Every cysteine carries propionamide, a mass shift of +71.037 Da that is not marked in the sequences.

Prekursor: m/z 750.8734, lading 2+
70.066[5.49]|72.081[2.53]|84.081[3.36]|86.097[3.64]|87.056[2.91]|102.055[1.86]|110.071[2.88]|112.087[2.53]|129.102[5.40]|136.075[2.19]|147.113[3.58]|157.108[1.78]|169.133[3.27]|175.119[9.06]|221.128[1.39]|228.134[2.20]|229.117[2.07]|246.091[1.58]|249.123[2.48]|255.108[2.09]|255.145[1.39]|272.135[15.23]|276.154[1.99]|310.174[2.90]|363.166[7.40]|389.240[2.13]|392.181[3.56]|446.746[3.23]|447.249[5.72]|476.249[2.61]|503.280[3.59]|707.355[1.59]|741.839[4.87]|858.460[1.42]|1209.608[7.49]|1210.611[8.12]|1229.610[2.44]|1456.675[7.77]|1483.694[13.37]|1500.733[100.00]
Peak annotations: P immonium = 70.07, V immonium = 72.08, L/I immonium = 86.10, E immonium = 102.06, H immonium = 110.07, R-NH3 immonium = 112.09, Y immonium = 136.08, y1-H2O = 157.11, y1 = 175.12, b2-NH3 = 255.11, b2 = 272.14, y10 = 1229.61, precursor = 1500.73
Candidate sequences:
1. RDPHLACVAYER [0.60]

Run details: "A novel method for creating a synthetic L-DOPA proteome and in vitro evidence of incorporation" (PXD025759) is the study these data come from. The sample was prepared from Homo sapiens. Protease: trypsin. Spectra were acquired on Q Exactive.